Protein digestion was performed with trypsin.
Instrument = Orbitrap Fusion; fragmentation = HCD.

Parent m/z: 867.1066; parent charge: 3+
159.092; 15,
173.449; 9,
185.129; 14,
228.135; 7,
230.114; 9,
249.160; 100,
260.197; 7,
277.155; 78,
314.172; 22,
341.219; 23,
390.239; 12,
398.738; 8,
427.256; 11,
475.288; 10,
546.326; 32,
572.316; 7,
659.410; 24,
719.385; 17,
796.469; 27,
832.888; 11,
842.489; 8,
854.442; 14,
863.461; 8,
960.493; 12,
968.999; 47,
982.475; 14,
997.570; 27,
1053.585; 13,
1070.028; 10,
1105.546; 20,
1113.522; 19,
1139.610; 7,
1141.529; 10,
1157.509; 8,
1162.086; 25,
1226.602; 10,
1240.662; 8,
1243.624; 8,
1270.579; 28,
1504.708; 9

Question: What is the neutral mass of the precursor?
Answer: Applying (m/z − 1.00728) × 3 yields 2598.298 Da.

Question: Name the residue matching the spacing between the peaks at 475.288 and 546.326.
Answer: A gap of 71.038 fits alanine (A), residue mass 71.037.

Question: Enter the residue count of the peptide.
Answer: 23 residues.

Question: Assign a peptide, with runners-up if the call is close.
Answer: {"IYLASDPDREGESIAWHIANTLK": "99%"}

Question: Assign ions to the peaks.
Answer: 260.197 (y2), 475.288 (y4), 546.326 (y5), 659.410 (y6), 796.469 (y7), 398.738 (y7(2+)), 1053.585 (y9), 968.999 (y17(2+)), 1070.028 (y19(2+)), 1105.546 (y20(2+)), 1162.086 (y21(2+)), 1243.624 (y22(2+)), 277.155 (b2), 390.239 (b3), 854.442 (y15-17(2+)), 960.493 (y17-17(2+)), 249.160 (a2), 185.129 (internal-LA), 159.092 (immonium W)

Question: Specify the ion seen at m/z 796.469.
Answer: m/z 796.469 represents y7, namely the last 7 residues (HIANTLK), charge 1+.

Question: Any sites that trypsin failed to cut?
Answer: 1, located after R9.

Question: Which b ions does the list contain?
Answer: b2 and b3.

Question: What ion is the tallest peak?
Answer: It is a2 at m/z 249.160: the first 2 residues (IY), charge 1+, minus CO.